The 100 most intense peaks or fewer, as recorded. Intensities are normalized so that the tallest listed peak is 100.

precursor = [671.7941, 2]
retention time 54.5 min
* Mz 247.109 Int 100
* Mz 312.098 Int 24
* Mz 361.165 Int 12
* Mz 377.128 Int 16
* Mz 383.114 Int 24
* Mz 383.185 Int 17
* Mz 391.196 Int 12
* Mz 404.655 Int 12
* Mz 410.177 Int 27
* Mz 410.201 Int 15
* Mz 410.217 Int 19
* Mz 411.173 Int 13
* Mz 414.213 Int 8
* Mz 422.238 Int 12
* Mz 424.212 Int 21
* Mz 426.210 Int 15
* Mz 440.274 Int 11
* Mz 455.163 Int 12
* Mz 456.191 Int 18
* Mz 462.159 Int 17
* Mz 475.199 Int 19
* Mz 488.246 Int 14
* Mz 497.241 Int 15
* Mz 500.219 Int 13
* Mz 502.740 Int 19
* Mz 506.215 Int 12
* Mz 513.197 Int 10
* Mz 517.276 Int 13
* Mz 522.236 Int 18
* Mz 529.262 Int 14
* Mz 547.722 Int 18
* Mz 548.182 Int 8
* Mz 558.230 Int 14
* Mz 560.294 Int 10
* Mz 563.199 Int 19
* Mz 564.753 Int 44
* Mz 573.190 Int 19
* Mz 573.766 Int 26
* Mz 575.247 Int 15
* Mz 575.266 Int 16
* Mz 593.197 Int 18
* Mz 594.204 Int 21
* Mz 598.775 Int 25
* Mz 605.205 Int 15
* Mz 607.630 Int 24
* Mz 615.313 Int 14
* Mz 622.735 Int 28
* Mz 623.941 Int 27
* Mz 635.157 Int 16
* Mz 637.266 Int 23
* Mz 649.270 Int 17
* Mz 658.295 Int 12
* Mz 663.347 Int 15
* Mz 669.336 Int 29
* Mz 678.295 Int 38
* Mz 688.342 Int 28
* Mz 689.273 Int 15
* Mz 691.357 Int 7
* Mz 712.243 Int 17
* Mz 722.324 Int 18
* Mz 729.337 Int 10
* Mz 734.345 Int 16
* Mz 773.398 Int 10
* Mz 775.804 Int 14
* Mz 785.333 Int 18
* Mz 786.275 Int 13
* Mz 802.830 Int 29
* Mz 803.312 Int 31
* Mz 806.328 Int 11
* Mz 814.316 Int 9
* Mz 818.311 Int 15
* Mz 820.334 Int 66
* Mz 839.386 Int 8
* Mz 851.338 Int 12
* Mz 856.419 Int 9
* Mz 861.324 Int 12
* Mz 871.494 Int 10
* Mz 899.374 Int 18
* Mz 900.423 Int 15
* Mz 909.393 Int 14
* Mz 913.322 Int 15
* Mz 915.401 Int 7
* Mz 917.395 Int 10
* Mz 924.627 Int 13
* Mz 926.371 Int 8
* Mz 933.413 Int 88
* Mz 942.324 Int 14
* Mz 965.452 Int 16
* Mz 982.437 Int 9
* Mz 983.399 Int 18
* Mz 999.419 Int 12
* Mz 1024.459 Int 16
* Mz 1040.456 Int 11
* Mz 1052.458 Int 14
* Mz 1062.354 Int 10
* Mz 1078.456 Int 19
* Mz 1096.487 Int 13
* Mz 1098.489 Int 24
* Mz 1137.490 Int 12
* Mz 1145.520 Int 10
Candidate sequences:
- NMTDMIGGLYPM: fair, 65%
- other: speculative, 35%
Matched peaks:
m/z 247.11: y2
m/z 391.20: internal GGLY
m/z 410.18: y3
m/z 462.16: b4
m/z 593.20: b5
m/z 689.27: b6-NH3
m/z 803.31: b8-NH3
m/z 820.33: b8
m/z 915.40: b9-H2O
m/z 933.41: b9
m/z 1078.46: b10-H2O
m/z 1096.49: b10

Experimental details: Origin (species): Caulobacter vibrioides NA1000. Experimental condition: strain: NA1000; medium: PYE. Peptides were produced with trypsin as the protease. Recorded on timsTOF Pro.